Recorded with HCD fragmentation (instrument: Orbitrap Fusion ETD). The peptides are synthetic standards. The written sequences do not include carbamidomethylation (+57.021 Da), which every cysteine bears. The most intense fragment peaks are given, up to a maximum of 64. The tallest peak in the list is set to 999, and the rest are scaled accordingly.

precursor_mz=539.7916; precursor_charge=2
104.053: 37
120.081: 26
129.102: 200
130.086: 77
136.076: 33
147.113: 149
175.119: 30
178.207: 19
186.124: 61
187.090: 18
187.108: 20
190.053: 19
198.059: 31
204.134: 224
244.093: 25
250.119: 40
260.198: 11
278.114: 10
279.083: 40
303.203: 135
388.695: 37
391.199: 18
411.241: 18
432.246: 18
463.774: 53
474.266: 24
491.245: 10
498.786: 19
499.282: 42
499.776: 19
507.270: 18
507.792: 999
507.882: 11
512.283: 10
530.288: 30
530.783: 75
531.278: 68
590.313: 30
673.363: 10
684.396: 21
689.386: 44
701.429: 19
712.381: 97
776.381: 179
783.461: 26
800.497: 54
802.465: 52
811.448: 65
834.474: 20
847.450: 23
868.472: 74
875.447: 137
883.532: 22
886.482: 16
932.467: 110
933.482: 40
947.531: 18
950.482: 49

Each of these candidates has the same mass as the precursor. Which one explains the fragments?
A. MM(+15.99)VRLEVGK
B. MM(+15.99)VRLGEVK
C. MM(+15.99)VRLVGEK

A, which is MM(+15.99)VRLEVGK.

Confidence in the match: 0.95
Labelled peaks:
| m/z | ion |
|---|---|
| 104.053 | immonium M |
| 129.102 | y(1)-18 |
| 130.086 | y(1)-17 |
| 147.113 | y(1) |
| 186.124 | y(2)-18 |
| 187.108 | y(2)-17 |
| 204.134 | y(2) |
| 279.083 | b(2) |
| 303.203 | y(3) |
| 388.695 | b(6)^2 |
| 432.246 | y(4) |
| 474.266 | y(8)^2 |
| 507.792 | precursor-64^2 |
| 530.783 | precursor-18^2 |
| 531.278 | precursor-17^2 |
| 684.396 | y(6)-17 |
| 701.429 | y(6) |
| 712.381 | b(6)-64 |
| 776.381 | b(6) |
| 800.497 | y(7) |
| 811.448 | b(7)-64 |
| 847.450 | a(7) |
| 868.472 | b(8)-64 |
| 875.447 | b(7) |
| 883.532 | y(8)-64 |
| 932.467 | b(8) |
| 933.482 | b(8) iso1 |
| 947.531 | y(8) |